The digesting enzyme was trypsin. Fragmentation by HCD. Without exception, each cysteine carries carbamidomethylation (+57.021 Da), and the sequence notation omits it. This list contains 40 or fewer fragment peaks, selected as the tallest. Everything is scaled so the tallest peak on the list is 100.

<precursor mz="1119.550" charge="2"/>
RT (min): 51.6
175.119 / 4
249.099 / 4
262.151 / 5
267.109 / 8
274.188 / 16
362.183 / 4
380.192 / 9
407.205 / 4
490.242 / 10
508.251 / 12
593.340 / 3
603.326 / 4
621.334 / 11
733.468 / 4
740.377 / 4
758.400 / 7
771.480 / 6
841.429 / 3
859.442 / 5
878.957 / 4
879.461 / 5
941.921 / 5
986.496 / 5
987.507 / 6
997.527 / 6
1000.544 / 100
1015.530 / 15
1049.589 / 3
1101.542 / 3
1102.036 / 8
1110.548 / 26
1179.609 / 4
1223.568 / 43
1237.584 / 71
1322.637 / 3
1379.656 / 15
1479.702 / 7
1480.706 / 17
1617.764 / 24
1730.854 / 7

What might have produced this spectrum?
1) EHLQIHTGVPFTSSQQGESR [99%]

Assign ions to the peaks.
y1 at 175.119, b2-H2O at 249.099, y2 at 262.151, b2 at 267.109, b3-H2O at 362.183, b3 at 380.192, b4-H2O at 490.242, b4 at 508.251, a5 at 593.340, b5-H2O at 603.326, b5 at 621.334, b6-H2O at 740.377, b6 at 758.400, b7-H2O at 841.429, b7 at 859.442, y18++ at 986.496, b9-H2O at 997.527, b9 at 1015.530, parent-H2O++ at 1110.548, y11 at 1223.568, y12 at 1322.637, y13 at 1379.656, y14 at 1480.706, y15 at 1617.764, y16 at 1730.854

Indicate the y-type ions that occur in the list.
y1, y2, y11, y12, y13, y14, y15, y16 and y18.